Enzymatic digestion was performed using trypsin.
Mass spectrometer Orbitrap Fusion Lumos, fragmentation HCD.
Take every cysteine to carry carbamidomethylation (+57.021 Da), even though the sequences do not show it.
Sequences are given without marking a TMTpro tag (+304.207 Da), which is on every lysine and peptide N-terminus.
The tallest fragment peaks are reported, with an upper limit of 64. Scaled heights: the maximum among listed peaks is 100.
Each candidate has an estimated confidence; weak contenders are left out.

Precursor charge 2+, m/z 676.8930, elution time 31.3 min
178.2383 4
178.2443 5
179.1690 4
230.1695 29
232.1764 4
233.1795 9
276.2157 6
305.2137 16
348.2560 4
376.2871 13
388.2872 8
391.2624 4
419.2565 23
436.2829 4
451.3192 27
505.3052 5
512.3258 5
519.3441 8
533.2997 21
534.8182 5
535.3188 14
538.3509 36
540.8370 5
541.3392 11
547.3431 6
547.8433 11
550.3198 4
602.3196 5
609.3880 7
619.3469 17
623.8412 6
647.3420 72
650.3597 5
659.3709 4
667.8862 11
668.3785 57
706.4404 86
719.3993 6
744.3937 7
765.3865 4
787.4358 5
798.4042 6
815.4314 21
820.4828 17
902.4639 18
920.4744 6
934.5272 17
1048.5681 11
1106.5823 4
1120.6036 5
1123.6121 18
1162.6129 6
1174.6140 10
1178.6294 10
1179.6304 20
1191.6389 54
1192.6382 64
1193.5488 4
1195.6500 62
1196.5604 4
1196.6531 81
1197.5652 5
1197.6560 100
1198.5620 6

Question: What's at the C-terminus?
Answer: Lysine, symbol K.

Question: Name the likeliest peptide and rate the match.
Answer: NNNPASK
Estimated confidence: almost certain, 99%

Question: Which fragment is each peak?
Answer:
mz,ion
706.4404,y_4
647.3420,b_3
668.3785,p-NH3^2
538.3509,y_2
451.3192,y_1
419.2565,b_1
533.2997,b_2
815.4314,b_5
902.4639,b_6
820.4828,y_5
934.5272,y_6
619.3469,a_3
305.2137,cleaved tag
667.8862,p-H2O^2
744.3937,b_4
609.3880,y_3
798.4042,b_5-NH3
505.3052,a_2
787.4358,a_5
391.2624,a_1